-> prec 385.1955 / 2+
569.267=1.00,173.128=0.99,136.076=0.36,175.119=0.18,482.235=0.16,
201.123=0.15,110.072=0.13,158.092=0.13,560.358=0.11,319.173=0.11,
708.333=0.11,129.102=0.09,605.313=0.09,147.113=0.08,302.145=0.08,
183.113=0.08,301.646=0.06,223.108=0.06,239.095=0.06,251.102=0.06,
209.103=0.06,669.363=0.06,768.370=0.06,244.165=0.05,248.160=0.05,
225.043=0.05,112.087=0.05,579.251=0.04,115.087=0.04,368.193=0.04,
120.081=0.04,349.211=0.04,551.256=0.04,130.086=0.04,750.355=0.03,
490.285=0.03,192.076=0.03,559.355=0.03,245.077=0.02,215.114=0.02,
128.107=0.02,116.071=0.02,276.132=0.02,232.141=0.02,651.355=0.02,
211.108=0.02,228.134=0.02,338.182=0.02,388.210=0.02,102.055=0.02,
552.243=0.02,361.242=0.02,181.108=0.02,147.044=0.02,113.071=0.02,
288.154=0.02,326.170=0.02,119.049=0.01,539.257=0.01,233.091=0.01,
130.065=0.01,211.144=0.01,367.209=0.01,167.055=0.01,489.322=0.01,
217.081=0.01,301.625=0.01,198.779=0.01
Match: SLSYSGR
ID confidence: secure
Modifications: none
Molecular formula: C32H52N10O12
Monoisotopic mass: 768.3766 Da
Precursor error: -0.2 ppm
Matched intensity: 66%
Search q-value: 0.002
Observed mass: 768.376 Da
Assigned peaks: 112.09 imm. R-17 | 136.08 imm. Y | 158.09 y1-17 | 173.13 a2 | 175.12 y1 | 183.11 b2-18 | 201.12 b2 | 215.11 y2-17 | 223.11 internal SY-28 | 232.14 y2 | 233.09 internal SY-18 | 251.10 internal SY | 276.13 y5-18^2 | 288.15 b3 | 302.15 y3-17 | 319.17 y3 | 482.24 y4 | 551.26 y5-18 | 552.24 y5-17 | 569.27 y5

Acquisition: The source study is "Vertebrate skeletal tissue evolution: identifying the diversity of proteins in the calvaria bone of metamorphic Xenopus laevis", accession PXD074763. The sample was sourced from Xenopus laevis. Sample conditions: material: calvaria bone (frontoparietal); time: stage NF60 (metamorphic tadpole). The protease used was trypsin. Run on Q Exactive HF-X. Charge deconvolution was applied to those fragments whose charge was readable.